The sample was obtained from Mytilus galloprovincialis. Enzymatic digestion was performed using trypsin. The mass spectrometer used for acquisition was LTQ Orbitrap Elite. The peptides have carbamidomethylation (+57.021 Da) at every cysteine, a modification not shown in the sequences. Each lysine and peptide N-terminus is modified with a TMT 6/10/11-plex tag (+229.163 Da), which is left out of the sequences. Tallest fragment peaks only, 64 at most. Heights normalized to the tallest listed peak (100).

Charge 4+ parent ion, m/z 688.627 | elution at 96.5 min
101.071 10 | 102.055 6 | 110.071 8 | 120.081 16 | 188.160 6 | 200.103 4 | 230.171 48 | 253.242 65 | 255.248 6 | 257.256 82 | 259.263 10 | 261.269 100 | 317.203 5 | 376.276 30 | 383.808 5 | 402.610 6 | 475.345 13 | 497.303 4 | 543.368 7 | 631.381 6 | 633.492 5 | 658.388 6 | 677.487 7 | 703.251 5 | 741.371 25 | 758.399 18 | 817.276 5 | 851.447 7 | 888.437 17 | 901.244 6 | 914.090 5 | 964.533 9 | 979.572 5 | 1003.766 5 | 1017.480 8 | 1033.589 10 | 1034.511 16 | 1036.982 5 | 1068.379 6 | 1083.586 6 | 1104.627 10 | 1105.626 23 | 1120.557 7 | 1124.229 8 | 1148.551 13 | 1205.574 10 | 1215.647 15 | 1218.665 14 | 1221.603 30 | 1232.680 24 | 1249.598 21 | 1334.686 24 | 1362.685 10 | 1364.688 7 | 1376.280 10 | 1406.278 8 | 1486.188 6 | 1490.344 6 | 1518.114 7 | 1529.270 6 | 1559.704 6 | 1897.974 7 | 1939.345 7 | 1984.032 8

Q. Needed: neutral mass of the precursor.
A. M = (m/z − 1.00728) × 4 = 2750.479 Da.

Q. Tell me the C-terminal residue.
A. Lysine (K).

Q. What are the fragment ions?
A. 376.276 y1 | 475.345 y2 | 631.381 y7²⁺ | 758.399 b4 | 1034.511 b6 | 1148.551 b7 | 1249.598 b8 | 1362.685 b9 | 497.303 b2-NH3 | 741.371 b4-NH3 | 888.437 b5-NH3 | 1017.480 b6-NH3 | 1120.557 a7 | 1221.603 a8 | 1334.686 a9 | 101.071 immonium Q | 102.055 immonium E | 120.081 immonium F | 230.171 intact tag

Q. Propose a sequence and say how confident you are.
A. RQEDFENTLQAQDDKVK
Certainty: 99%
Alternative assignments: none

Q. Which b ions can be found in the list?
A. b4, b6, b7, b8 and b9.

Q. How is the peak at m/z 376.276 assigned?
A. The signal at m/z 376.276 corresponds to y1, namely the last residue (K), charge 1+.

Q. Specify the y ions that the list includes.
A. y1, y2 and y7.

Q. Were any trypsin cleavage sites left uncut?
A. Missed cleavage count: 2; located after R1 and K15.